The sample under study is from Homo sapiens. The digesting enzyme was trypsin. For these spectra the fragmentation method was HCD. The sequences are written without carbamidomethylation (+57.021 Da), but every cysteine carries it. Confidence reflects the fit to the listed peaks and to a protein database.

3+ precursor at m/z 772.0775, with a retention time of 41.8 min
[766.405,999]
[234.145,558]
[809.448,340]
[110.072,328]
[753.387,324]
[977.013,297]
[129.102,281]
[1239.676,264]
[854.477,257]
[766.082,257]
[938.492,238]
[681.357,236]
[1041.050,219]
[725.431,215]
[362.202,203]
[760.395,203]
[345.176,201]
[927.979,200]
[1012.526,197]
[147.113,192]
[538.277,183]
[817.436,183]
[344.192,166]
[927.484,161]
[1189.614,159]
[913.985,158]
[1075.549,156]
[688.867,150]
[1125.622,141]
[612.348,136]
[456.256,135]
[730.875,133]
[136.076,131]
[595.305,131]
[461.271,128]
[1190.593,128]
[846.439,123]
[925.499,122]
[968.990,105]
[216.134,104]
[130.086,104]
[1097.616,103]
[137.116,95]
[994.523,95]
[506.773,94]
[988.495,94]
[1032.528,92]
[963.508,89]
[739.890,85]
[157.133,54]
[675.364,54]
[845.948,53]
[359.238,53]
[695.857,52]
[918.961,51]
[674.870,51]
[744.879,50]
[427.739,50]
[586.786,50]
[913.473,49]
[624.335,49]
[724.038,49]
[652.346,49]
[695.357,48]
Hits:
  AIRDGVIEASINHEKGYVQSK (confidence 99%)
Modifications: none | Molecular formula: C100H164N30O33 | Mass error: +1.3 ppm | Explained intensity: 82% | Source protein: 26S proteasome non-ATPase regulatory subunit 3 (PSMD3, O43242) | Observed mass: 2313.211 Da
Assigned peaks: 110.072 immonium H | 129.102 y1-H2O+ | 130.086 y1-NH3+ | 136.076 immonium Y | 147.113 y1+ | 157.133 a2+ | 216.134 y2-H2O+ | 234.145 y2+ | 344.192 y3-H2O+ | 345.176 y3-NH3+ | 362.202 y3+ | 427.739 b8++ | 456.256 b4+ | 461.271 y4+ | 506.773 b10++ | 538.277 y9++ | 586.786 y10-NH3++ | 595.305 y10++ | 612.348 b6+ | 624.335 y5+ | 681.357 y6+ | 688.867 b13++ | 695.357 y12++ | 695.857 y12++ isotope | 725.431 b7+ | 730.875 y13++ | 744.879 b14-NH3++ | 753.387 b14++ | 766.082 parent-H2O+++ | 766.405 parent-NH3+++ | 809.448 y7+ | 817.436 b15++ | 845.948 b16++ | 854.477 b8+ | 918.961 b17-NH3++ | 925.499 b9+ | 927.484 b17++ | 927.979 b17++ isotope | 938.492 y8+ | 977.013 b18++ | 994.523 b10-H2O+ | 1032.528 b19-NH3++ | 1041.050 b19++ | 1075.549 y9+ | 1125.622 b11+ | 1239.676 b12+